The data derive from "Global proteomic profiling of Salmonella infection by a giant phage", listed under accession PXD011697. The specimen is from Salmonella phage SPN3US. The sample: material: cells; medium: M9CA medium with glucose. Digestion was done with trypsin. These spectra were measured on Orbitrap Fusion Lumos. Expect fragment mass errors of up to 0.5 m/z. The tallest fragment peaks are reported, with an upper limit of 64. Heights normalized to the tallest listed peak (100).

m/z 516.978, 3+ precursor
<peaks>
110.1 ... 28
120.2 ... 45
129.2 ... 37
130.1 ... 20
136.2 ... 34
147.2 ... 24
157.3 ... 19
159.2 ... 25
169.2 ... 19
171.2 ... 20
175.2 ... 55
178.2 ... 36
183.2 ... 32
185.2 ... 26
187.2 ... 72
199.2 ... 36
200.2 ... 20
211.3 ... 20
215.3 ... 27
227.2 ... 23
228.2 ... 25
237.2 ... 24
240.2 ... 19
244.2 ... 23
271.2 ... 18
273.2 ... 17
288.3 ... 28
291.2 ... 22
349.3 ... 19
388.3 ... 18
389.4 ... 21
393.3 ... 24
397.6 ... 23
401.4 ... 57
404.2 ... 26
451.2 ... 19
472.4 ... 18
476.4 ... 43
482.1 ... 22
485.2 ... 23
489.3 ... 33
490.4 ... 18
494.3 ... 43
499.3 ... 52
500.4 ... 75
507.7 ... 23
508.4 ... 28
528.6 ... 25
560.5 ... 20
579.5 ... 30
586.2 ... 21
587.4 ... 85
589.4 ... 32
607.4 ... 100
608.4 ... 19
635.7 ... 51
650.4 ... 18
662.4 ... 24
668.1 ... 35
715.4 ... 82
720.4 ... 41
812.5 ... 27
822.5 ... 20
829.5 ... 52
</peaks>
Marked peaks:
y1: 175.2
y2: 288.3
y3: 401.4
y4: 500.4
y5: 587.4
y6: 715.4
y7: 829.5
y9 2+: 528.6
b2: 237.2
b4: 393.3
b5: 494.3
b6: 607.4
b7: 720.4
b9 2+: 482.1
y2-NH3: 271.2
y7-NH3: 812.5
b6-H2O: 589.4
b6 13C: 608.4
Top hit: HVGVTLLNQSVLLR (99%)
PTMs: none
Molecular formula: C69H121N21O19
Theoretical neutral mass: 1547.9148 Da
Bond coverage: 11 of 13
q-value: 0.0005
Precursor neutral mass: 1547.912 Da